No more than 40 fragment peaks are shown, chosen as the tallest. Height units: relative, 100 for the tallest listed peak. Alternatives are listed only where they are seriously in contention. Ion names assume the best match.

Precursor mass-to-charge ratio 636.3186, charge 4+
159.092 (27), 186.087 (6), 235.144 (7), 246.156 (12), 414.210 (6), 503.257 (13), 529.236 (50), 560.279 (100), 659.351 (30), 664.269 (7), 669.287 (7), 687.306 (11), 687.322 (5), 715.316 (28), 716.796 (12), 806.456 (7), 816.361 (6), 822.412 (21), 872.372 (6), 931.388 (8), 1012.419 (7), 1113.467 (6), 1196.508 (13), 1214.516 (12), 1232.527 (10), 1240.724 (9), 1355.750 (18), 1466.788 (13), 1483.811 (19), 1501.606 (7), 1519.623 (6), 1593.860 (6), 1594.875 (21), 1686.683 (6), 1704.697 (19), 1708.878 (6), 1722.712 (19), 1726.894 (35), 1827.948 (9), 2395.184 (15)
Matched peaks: y10 = 1240.724, y11 = 1355.750, y12 = 1483.811, y14 = 1726.894, y15 = 1827.948, b4 = 414.210, b5 = 529.236, b6 = 715.316, b7 = 816.361, b8 = 931.388, y12-NH3 = 1466.788, y13-H2O = 1593.860, y14-H2O = 1708.878, a6 = 687.322, imm W = 159.092
Call: REGADWTDQQDLELRKPVEEK (prob. 0.90)
Mods: none; Formula: C108H172N32O39; Monoisotopic mass: 2541.2459 Da; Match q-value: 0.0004

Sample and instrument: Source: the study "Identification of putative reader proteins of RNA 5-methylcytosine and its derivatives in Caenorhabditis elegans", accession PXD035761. The material is from Caenorhabditis elegans. The digestion used trypsin. The measurements were made on Q Exactive. Multiply charged fragments may be listed at their singly charged m/z, since the data were charge-deconvoluted.